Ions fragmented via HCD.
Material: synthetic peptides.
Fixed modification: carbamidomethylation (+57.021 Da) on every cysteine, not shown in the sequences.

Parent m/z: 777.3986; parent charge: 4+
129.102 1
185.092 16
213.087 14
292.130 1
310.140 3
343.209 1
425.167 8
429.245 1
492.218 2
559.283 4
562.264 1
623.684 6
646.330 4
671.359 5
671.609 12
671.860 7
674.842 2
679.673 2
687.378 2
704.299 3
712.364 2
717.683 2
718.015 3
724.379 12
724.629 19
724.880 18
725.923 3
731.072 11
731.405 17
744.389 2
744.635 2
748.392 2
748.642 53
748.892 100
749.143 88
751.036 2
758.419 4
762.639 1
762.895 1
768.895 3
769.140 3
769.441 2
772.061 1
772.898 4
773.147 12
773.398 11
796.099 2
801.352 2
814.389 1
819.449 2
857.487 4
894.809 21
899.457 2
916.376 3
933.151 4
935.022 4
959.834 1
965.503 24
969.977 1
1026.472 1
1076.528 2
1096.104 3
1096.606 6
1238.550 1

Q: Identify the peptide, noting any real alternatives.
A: DPPDPEAGHPPQPPHSPGLQVVVAKSEPAR
Probability correct: 99%
Lower-ranked matches: n/a

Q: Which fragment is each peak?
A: 343.209 (y3); 559.283 (y5); 687.378 (y6); 758.419 (y7); 857.487 (y8); 429.245 (y8^2); 725.923 (y14^2); 769.441 (y15^2); 935.022 (y18^2); 623.684 (y18^3); 1096.104 (y21^2); 731.072 (y21^3); 819.449 (y24^3); 894.809 (y26^3); 933.151 (y27^3); 965.503 (y28^3); 724.379 (y28^4); 748.642 (y29^4); 213.087 (b2); 310.140 (b3); 425.167 (b4); 916.376 (b9); 1238.550 (b12); 717.683 (b21^3); 292.130 (b3-H2O); 185.092 (a2); 772.898 (parent-H2O^4); 773.147 (parent-NH3^4); 492.218 (int PEAGH); 718.015 (b21^3+i); 724.629 (y28^4+i); 724.880 (y28^4+2i); 731.405 (y21^3+i); 748.892 (y29^4+i); 749.143 (y29^4+2i); 773.398 (parent-NH3^4+i); 1096.606 (y21^2+i)